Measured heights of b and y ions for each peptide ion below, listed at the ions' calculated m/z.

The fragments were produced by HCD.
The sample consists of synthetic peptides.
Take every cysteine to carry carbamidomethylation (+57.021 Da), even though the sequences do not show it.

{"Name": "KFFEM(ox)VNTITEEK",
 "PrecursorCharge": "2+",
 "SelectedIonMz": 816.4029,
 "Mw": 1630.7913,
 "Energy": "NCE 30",
 "msms": [[147.1128, 529, "y(1)"], [276.1554, 587, "y(2)"], [405.1980, 176, "y(3)"], [423.2391, 176, "b(3)"], [506.2457, 999, "y(4)"], [507.2417, 294, "b(8)(2+)"], [552.2817, 235, "b(4)"], [605.2870, 117, "y(10)(2+)"], [614.3076, 117, "b(10)(2+)"], [619.3297, 176, "y(5)"], [720.3774, 117, "y(6)"], [798.3855, 235, "b(6)"], [834.4203, 411, "y(7)"], [933.4888, 352, "y(8)"], [1013.4761, 117, "b(8)"], [1080.5242, 294, "y(9)"], [1126.5602, 294, "b(9)"], [1209.5668, 294, "y(10)"], [1227.6078, 117, "b(10)"], [1356.6351, 587, "y(11)"], [1485.6930, 117, "b(12)"], [1503.7036, 176, "y(12)"]]}

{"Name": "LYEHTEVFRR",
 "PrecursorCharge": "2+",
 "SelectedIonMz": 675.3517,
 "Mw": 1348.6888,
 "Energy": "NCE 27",
 "msms": [[175.1190, 779, "y(1)"], [277.1547, 80, "b(2)"], [472.7567, 999, "y(7)(2+)"], [537.2780, 230, "y(8)(2+)"], [577.3569, 270, "y(4)"], [588.2958, 130, "b(9)(2+)"], [618.8096, 90, "y(9)(2+)"], [773.3464, 150, "b(6)"], [807.4471, 160, "y(6)"], [1019.4833, 90, "b(8)"], [1175.5844, 460, "b(9)"]]}

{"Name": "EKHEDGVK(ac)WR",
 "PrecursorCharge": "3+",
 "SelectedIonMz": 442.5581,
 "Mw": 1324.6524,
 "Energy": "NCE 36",
 "msms": [[175.1190, 290, "y(1)"], [258.1448, 30, "b(2)"], [266.1555, 70, "y(3)(2+)"], [361.1983, 609, "y(2)"], [395.2037, 20, "b(3)"], [524.2463, 30, "b(4)"], [531.3038, 999, "y(3)"], [534.7647, 20, "y(8)(2+)"], [630.3722, 70, "y(4)"], [639.2733, 10, "b(5)"], [687.3937, 140, "y(5)"], [696.2947, 30, "b(6)"], [795.3632, 20, "b(7)"], [802.4206, 40, "y(6)"], [931.4632, 40, "y(7)"]]}

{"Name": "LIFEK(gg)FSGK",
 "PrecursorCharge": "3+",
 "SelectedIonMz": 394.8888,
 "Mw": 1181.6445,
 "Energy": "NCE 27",
 "msms": [[147.1128, 250, "y(1)"], [204.1343, 290, "y(2)"], [227.1754, 519, "b(2)"], [291.1663, 569, "y(3)"], [340.6899, 60, "y(5)(2+)"], [405.2112, 70, "y(6)(2+)"], [438.2347, 729, "y(4)"], [478.7455, 869, "y(7)(2+)"], [535.2875, 80, "y(8)(2+)"], [680.3726, 999, "y(5)"], [809.4152, 729, "y(6)"], [956.4836, 230, "y(7)"]]}

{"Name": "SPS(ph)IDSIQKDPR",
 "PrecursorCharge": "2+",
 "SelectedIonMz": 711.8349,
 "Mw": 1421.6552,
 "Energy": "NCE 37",
 "msms": [[175.1190, 120, "y(1)"], [185.0921, 10, "b(2)"], [272.1717, 999, "y(2)"], [643.3522, 20, "y(5)"], [843.4683, 40, "y(7)"], [958.4952, 60, "y(8)"], [1071.5793, 30, "y(9)"]]}

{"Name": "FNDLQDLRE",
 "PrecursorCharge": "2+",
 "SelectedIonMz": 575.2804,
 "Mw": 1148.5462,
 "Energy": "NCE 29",
 "msms": [[148.0604, 86, "y(1)"], [262.1186, 723, "b(2)"], [304.1616, 344, "y(2)"], [377.1456, 999, "b(3)"], [417.2456, 723, "y(3)"], [490.2296, 121, "b(4)"], [532.2725, 689, "y(4)"], [660.3311, 913, "y(5)"], [773.4152, 362, "y(6)"], [888.4421, 603, "y(7)"], [1002.5003, 121, "b(8)"]]}

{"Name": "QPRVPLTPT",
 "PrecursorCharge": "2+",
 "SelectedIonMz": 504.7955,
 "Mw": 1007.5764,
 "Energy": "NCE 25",
 "msms": [[120.0655, 60, "y(1)"], [217.1183, 999, "y(2)"], [318.1660, 80, "y(3)"], [396.7400, 30, "b(7)(2+)"], [445.2664, 20, "b(8)(2+)"], [481.2881, 20, "b(4)"], [528.3028, 20, "y(5)"], [691.4250, 90, "b(6)"], [783.4723, 10, "y(7)"], [792.4727, 749, "b(7)"]]}

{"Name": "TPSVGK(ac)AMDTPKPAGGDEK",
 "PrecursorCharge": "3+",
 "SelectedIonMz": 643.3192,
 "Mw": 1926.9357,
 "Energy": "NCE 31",
 "msms": [[147.1128, 220, "y(1)"], [199.1077, 310, "b(2)"], [276.1554, 340, "y(2)"], [286.1397, 150, "b(3)"], [337.1612, 30, "y(7)(2+)"], [385.2082, 90, "b(4)"], [449.7351, 90, "y(9)(2+)"], [500.2589, 150, "y(10)(2+)"], [505.2253, 90, "y(5)"], [623.2926, 130, "y(12)(2+)"], [658.8112, 280, "y(13)(2+)"], [673.3151, 609, "y(7)"], [683.3723, 70, "b(7)"], [743.8640, 150, "y(14)(2+)"], [772.3747, 999, "y(15)(2+)"], [801.4101, 40, "y(8)"], [821.9089, 290, "y(16)(2+)"], [826.9011, 140, "b(17)(2+)"], [865.4249, 589, "y(17)(2+)"], [898.4629, 250, "y(9)"], [913.9513, 110, "y(18)(2+)"], [929.4397, 120, "b(9)"], [999.5106, 130, "y(10)"], [1030.4874, 30, "b(10)"], [1114.5375, 130, "y(11)"], [1245.5780, 140, "y(12)"], [1316.6151, 160, "y(13)"]]}

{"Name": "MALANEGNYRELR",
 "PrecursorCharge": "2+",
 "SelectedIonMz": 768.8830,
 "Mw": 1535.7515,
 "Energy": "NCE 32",
 "msms": [[175.1190, 529, "y(1)"], [203.0849, 539, "b(2)"], [288.2030, 999, "y(2)"], [316.1689, 420, "b(3)"], [387.2061, 90, "b(4)"], [417.2456, 100, "y(3)"], [454.2408, 430, "y(7)(2+)"], [501.2490, 50, "b(5)"], [518.7621, 60, "y(8)(2+)"], [573.3467, 10, "y(4)"], [575.7836, 70, "y(9)(2+)"], [611.3022, 120, "y(10)(2+)"], [630.2916, 60, "b(6)"], [667.8442, 200, "y(11)(2+)"], [703.3628, 110, "y(12)(2+)"], [907.4744, 130, "y(7)"], [1036.5171, 50, "y(8)"], [1120.5204, 90, "b(10)"], [1150.5599, 50, "y(9)"], [1249.5630, 430, "b(11)"], [1334.6812, 140, "y(11)"], [1362.6471, 150, "b(12)"]]}

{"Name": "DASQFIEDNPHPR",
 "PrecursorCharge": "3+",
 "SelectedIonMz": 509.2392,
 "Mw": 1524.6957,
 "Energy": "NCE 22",
 "msms": [[187.0713, 330, "b(2)"], [253.6453, 30, "y(4)(2+)"], [272.1717, 100, "y(2)"], [274.1034, 100, "b(3)"], [310.6668, 40, "y(5)(2+)"], [368.1803, 40, "y(6)(2+)"], [402.1619, 60, "b(4)"], [409.2306, 10, "y(3)"], [432.7016, 180, "y(7)(2+)"], [489.2436, 519, "y(8)(2+)"], [506.2834, 80, "y(4)"], [549.2303, 70, "b(5)"], [562.7778, 999, "y(9)(2+)"], [620.3263, 40, "y(5)"], [626.8071, 220, "y(10)(2+)"], [662.3144, 50, "b(6)"], [670.3231, 799, "y(11)(2+)"], [735.3533, 50, "y(6)"], [864.3959, 80, "y(7)"], [977.4799, 20, "y(8)"], [1124.5483, 10, "y(9)"]]}